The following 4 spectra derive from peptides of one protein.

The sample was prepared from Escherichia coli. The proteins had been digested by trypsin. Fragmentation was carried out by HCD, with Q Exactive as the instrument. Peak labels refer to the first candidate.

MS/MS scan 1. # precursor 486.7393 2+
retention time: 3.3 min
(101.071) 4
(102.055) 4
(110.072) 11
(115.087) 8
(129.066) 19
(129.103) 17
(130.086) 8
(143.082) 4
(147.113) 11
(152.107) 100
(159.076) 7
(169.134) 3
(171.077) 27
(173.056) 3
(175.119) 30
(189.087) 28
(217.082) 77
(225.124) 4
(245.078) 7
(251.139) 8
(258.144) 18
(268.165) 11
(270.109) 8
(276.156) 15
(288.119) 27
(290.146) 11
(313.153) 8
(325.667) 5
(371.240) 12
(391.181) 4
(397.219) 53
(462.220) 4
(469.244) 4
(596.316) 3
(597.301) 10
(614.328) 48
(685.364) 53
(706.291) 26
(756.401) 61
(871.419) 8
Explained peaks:
175.119,y1 +R
290.146,y2 +D
614.328,y4 +QK[Crotonyl]
685.364,y5 +A
756.401,y6 +A
217.082,b2 +TD
288.119,b3 +A
469.244,y3-NH3
596.316,y4-H2O
597.301,y4-NH3
270.109,b3-H2O
189.087,a2
115.087,internal AA-CO
143.082,internal AA
101.071,immonium Q
Interpretation: TDAAQK[Crotonyl]DR (very strong, 99%)

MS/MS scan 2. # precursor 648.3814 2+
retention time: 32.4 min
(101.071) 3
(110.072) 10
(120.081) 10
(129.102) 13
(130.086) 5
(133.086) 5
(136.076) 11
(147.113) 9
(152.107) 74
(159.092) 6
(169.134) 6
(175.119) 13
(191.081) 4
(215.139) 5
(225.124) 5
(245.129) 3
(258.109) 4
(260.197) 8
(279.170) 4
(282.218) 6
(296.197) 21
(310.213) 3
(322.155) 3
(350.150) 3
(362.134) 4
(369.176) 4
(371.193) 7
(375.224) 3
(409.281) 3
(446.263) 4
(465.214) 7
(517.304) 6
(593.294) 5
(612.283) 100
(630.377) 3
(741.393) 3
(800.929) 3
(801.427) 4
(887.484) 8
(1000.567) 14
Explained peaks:
147.113,y1 +K
260.197,y2 +I
375.224,y3 +D
446.263,y4 +A
517.304,y5 +A
630.377,y6 +I
887.484,y8 +EQ
1000.567,y9 +L
296.197,b2 +VK[Crotonyl]
409.281,b3 +L
129.102,y1-H2O
130.086,y1-NH3
279.170,b2-NH3
258.109,internal AAD
371.193,internal LEQ
101.071,immonium Q
Interpretation: VK[Crotonyl]LEQIAADIK (very strong, 99%)

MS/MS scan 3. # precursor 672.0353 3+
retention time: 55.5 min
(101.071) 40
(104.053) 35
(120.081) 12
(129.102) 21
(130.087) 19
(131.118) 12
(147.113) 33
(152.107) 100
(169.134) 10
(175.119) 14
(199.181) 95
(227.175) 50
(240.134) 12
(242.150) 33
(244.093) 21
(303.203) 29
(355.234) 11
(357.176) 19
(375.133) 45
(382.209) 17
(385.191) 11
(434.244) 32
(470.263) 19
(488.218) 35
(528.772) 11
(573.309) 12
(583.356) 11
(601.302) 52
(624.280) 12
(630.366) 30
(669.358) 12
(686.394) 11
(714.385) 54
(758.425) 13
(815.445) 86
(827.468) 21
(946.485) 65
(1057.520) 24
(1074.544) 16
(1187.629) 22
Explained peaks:
147.113,y1 +K
303.203,y3 +GV
152.107,y3++
434.244,y4 +M
630.366,y5 +K[Crotonyl]
758.425,y6 +Q
815.445,y7 +G
946.485,y8 +M
1074.544,y9 +Q
1187.629,y10 +L
227.175,b2 +LI
601.302,b5 +MDQ
714.385,b6 +I
827.468,b7 +I
129.102,y1-H2O
130.087,y1-NH3
1057.520,y9-NH3
199.181,a2
573.309,a5
686.394,a6
242.150,internal QI
244.093,internal DQ
355.234,internal QII
357.176,internal DQI
375.133,internal MDQ
382.209,internal GQK[Crotonyl]
385.191,internal K[Crotonyl]MG
470.263,internal DQII
488.218,internal IMDQ
101.071,immonium Q
104.053,immonium M
Interpretation: LIMDQIILQMGQK[Crotonyl]MGVK (very strong, 99%)

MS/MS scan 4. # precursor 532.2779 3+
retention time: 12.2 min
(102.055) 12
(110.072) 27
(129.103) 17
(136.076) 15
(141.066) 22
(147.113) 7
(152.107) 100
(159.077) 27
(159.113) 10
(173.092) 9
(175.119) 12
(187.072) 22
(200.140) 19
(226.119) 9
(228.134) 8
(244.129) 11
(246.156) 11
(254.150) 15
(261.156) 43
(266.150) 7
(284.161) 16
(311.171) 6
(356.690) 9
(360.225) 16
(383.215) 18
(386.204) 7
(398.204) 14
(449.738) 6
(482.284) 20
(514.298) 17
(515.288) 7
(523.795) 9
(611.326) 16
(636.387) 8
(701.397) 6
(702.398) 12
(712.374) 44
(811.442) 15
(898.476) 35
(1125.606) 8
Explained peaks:
175.119,y1 +R
246.156,y2 +A
383.215,y3 +H
482.284,y4 +V
611.326,y5 +E
712.374,y6 +T
356.690,y6++
811.442,y7 +V
898.476,y8 +S
449.738,y8++
1125.606,y10 +NI
187.072,b2 +GE
159.077,a2
398.204,internal SK[Crotonyl]N
102.055,immonium E
110.072,immonium H
Interpretation: GESK[Crotonyl]NISVTEVHAR (very strong, 99%)

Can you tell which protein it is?
Chaperone SurA (surA, P0ABZ8).

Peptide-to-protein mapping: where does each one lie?
LIMDQIILQMGQKMGVK (74-90), GESKNISVTEVHAR (275-288), VKLEQIAADIK (305-315), TDAAQKDR (389-396).

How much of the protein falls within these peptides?
Covered: 50 of 428 residues = 12%.